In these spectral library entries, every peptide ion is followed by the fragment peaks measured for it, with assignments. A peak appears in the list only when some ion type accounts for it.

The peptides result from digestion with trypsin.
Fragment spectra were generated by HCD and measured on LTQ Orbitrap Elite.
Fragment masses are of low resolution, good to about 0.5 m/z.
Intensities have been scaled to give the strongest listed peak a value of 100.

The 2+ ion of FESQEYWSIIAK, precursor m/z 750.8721
129.13 ... 11.5 [y(1)-18], 130.10 ... 13.5 [y(1)-17],
136.12 ... 8.2 [imm Y], 147.11 ... 20.9 [y(1)],
159.10 ... 6.1 [imm W], 200.17 ... 6.8 [y(2)-18],
218.17 ... 37.8 [y(2)], 249.11 ... 100.0 [a(2)],
277.14 ... 60.5 [b(2)], 331.21 ... 25.9 [y(3)],
350.32 ... 6.9 [y(6)-18^2+], 364.12 ... 11.8 [b(3)],
444.32 ... 8.0 [y(4)], 474.21 ... 7.5 [b(4)-18],
531.34 ... 30.2 [y(5)], 532.36 ... 11.2 [y(5) isotope],
621.28 ... 5.7 [b(5)], 677.32 ... 6.8 [y(11)^2+],
717.49 ... 27.5 [y(6)], 880.58 ... 39.3 [y(7)],
881.52 ... 17.9 [y(7) isotope], 1009.59 ... 33.5 [y(8)],
1010.49 ... 25.7 [y(8) isotope], 1120.62 ... 7.2 [y(9)-17],
1137.66 ... 8.1 [y(9)], 1224.72 ... 43.9 [y(10)],
1225.71 ... 35.9 [y(10) isotope], 1353.76 ... 6.0 [y(11)],
1354.67 ... 5.1 [b(11)]
Probability: 99%

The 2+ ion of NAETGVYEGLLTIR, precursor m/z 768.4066
136.12 ... 9.4 [imm Y], 158.12 ... 36.7 [a(2)],
169.13 ... 8.7 [b(2)-17], 175.19 ... 12.7 [y(1)],
186.08 ... 55.9 [b(2)], 288.20 ... 10.5 [y(2)],
297.19 ... 5.4 [b(3)-18], 298.18 ... 14.0 [b(3)-17],
315.15 ... 35.9 [b(3)], 389.27 ... 14.2 [y(3)],
399.26 ... 5.1 [b(4)-17], 416.12 ... 6.7 [b(4)],
455.18 ... 8.8 [b(5)-18], 473.30 ... 8.9 [b(5)],
502.38 ... 13.5 [y(4)], 544.36 ... 5.9 [a(6)],
554.30 ... 5.1 [b(6)-18], 555.31 ... 8.8 [b(6)-17],
572.24 ... 6.3 [b(6)], 615.50 ... 6.0 [y(5)],
672.49 ... 47.8 [y(6)], 673.52 ... 16.5 [y(6) isotope],
759.37 ... 5.3 [p-18^2+], 801.58 ... 34.3 [y(7)],
802.53 ... 14.3 [y(7) isotope], 964.62 ... 100.0 [y(8)],
965.61 ... 33.2 [y(8) isotope], 1063.67 ... 33.7 [y(9)],
1064.66 ... 10.2 [y(9) isotope], 1120.72 ... 50.7 [y(10)],
1121.76 ... 36.8 [y(10) isotope], 1221.85 ... 73.5 [y(11)],
1222.80 ... 45.4 [y(11) isotope], 1332.79 ... 8.0 [y(12)-18],
1350.83 ... 25.4 [y(12)], 1351.91 ... 12.1 [y(12) isotope]
Probability: 99%

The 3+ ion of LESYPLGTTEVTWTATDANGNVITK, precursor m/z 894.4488
159.05 ... 82.6 [imm W], 215.06 ... 46.5 [a(2)],
243.14 ... 52.4 [b(2)], 248.20 ... 33.2 [y(2)],
312.14 ... 38.8 [b(3)-18], 330.20 ... 45.7 [b(3)],
361.18 ... 37.5 [y(3)], 466.33 ... 36.2 [y(9)^2+],
475.23 ... 39.8 [b(4)-18], 493.36 ... 35.1 [b(4)],
631.49 ... 98.6 [y(6)], 632.55 ... 41.5 [y(6) isotope],
703.55 ... 39.7 [b(6)], 745.44 ... 47.0 [y(7)],
816.56 ... 43.3 [y(8)], 817.50 ... 29.5 [y(8) isotope],
931.48 ... 66.1 [y(9)], 1032.58 ... 100.0 [y(10)],
1033.57 ... 65.5 [y(10) isotope], 1103.57 ... 68.4 [y(11)],
1104.65 ... 28.5 [y(11) isotope], 1204.68 ... 44.5 [y(12)],
1205.71 ... 27.9 [y(12) isotope], 1273.68 ... 32.4 [b(12)-18]
Probability: 99%

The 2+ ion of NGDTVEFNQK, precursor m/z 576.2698
129.11 ... 20.6 [y(1)-18], 144.08 ... 13.2 [a(2)],
147.10 ... 16.2 [y(1)], 155.07 ... 12.4 [b(2)-17],
172.06 ... 47.7 [b(2)], 270.07 ... 13.6 [b(3)-17],
287.11 ... 24.6 [b(3)], 370.13 ... 17.3 [b(4)-18],
371.16 ... 22.1 [b(4)-17], 388.20 ... 15.5 [b(4)],
389.25 ... 33.8 [y(3)], 536.35 ... 42.3 [y(4)],
537.31 ... 14.5 [y(4) isotope], 567.62 ... 31.6 [p-18^2+],
599.41 ... 13.1 [b(6)-17], 647.40 ... 14.2 [y(5)-18],
665.30 ... 89.3 [y(5)], 666.30 ... 28.2 [y(5) isotope],
764.51 ... 100.0 [y(6)], 765.46 ... 21.7 [y(6) isotope],
865.49 ... 50.8 [y(7)], 866.50 ... 24.4 [y(7) isotope],
980.49 ... 22.4 [y(8)], 1037.57 ... 13.1 [y(9)]
Probability: 99%

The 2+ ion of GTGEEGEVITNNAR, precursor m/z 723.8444
131.07 ... 8.5 [a(2)], 141.09 ... 7.3 [b(2)-18],
159.03 ... 16.3 [b(2)], 175.14 ... 7.8 [y(1)],
198.14 ... 16.3 [b(3)-18], 246.14 ... 5.0 [y(2)],
327.17 ... 13.0 [b(4)-18], 345.10 ... 13.9 [b(4)],
360.23 ... 6.1 [y(3)], 456.18 ... 13.7 [b(5)-18],
474.25 ... 20.5 [b(5) or y(4)], 513.18 ... 4.5 [b(6)-18],
531.29 ... 4.7 [b(6)], 558.30 ... 7.7 [y(5)-17],
575.31 ... 82.4 [y(5)], 576.31 ... 16.8 [y(5) isotope],
642.29 ... 15.8 [b(7)-18], 660.29 ... 10.9 [b(7)],
671.37 ... 5.0 [y(6)-17], 688.38 ... 100.0 [y(6)],
689.37 ... 25.9 [y(6) isotope], 741.35 ... 8.7 [b(8)-18],
759.41 ... 5.4 [b(8)], 787.49 ... 70.2 [y(7)],
788.51 ... 25.5 [y(7) isotope], 916.58 ... 25.2 [y(8)],
917.54 ... 8.7 [y(8) isotope], 956.51 ... 5.0 [y(9)-17],
973.55 ... 95.9 [y(9)], 974.55 ... 31.8 [y(9) isotope],
1102.64 ... 48.1 [y(10)], 1103.67 ... 24.1 [y(10) isotope],
1288.65 ... 11.4 [y(12)], 1289.71 ... 5.9 [y(12) isotope]
Probability: 99%